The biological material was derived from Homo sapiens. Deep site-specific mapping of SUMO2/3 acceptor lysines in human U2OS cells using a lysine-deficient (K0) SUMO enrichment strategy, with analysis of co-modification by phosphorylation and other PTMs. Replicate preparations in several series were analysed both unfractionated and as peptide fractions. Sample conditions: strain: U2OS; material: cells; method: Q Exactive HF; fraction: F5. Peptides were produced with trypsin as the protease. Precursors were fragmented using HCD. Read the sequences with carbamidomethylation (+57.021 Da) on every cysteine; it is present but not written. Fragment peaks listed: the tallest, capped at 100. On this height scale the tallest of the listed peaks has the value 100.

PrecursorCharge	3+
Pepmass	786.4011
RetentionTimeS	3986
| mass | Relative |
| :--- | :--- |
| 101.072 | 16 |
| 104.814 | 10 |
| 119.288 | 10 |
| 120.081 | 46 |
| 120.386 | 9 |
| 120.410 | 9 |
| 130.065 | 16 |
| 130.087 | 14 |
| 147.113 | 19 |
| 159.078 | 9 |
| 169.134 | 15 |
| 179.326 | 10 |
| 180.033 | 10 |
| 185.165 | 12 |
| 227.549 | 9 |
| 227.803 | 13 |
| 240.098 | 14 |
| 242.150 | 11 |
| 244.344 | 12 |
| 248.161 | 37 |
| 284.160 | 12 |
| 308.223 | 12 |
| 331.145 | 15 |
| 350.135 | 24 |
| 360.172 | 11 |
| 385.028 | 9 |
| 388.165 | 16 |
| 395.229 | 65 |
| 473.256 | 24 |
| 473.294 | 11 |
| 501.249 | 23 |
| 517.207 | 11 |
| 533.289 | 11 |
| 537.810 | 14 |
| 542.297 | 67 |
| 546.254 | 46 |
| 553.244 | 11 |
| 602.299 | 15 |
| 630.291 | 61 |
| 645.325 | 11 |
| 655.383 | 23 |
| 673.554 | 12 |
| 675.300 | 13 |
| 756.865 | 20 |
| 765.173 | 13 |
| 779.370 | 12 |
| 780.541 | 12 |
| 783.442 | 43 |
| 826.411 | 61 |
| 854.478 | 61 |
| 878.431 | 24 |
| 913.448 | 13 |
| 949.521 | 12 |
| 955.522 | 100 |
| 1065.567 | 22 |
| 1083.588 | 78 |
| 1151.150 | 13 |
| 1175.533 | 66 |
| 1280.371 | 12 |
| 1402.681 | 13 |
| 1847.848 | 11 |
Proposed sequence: IGCGIEPVSFDVQTAQIFFTK, probability 0.99
Molecular formula: C108H165N25O32S
Calculated mass: 2356.1773 Da
Intensity explained: 73%
Species: Homo sapiens
Assignments:
  955.522 y8
  1083.588 y9
  542.297 y4
  1175.533 b11
  395.229 y3
  854.478 y7
  630.291 b6
  826.411 b8
  120.081 immonium F
  546.254 internal PVSFD
  783.442 y6
  248.161 y2
  350.135 internal SFD
  473.256 a5
  501.249 b5
  655.383 y5
  1065.567 y9-H2O
  147.113 y1
  101.072 immonium Q
  388.165 b4
  602.299 a6
  331.145 b3
  130.087 y1-NH3
  1402.681 b13
  913.448 b9
  284.160 internal PVS
  242.150 internal QI
  533.289 y9-H2O(2+)
  645.325 internal PVSFDV
  360.172 a4